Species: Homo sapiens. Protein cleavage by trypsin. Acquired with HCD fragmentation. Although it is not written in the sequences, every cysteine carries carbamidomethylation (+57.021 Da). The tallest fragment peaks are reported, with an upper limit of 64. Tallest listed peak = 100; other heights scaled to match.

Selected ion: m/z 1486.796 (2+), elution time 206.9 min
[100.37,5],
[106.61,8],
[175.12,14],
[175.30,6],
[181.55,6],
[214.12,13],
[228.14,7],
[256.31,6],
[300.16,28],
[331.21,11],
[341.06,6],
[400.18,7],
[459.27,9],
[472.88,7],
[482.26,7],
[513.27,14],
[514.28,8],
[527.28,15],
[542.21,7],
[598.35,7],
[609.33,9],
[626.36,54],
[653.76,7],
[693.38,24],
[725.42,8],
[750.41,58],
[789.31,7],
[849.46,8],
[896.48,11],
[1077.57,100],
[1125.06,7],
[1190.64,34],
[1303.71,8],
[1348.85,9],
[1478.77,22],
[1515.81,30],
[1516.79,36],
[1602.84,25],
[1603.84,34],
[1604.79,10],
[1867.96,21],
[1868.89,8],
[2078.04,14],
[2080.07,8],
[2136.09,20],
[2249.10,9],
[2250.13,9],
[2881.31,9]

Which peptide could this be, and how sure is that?
ADIINVVNGPITYSPDILPMVGPHQGVR, 99%

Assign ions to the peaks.
ion	m/z
y1+	175.12
y3+	331.21
y4+	459.27
y6+	693.38
y7+	750.41
y8+	849.46
y10+	1077.57
y11+	1190.64
y12+	1303.71
y14+	1515.81
y15+	1602.84
b3+	300.16
b5+	527.28
b6+	626.36
b7+	725.42
b9+	896.48
b6-NH3+	609.33
int NV	214.12
int IN	228.14
y15+ 13C	1603.84

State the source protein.
Dimethylglycine dehydrogenase, mitochondrial (DMGDH, Q9UI17), residues 362 to 389.

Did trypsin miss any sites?
The peptide contains none.

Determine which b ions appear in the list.
b3, b5, b6, b7 and b9.

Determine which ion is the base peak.
Assignment for m/z 1077.57: y10+, i.e. the last 10 residues (PMVGPHQGVR), charge 1+.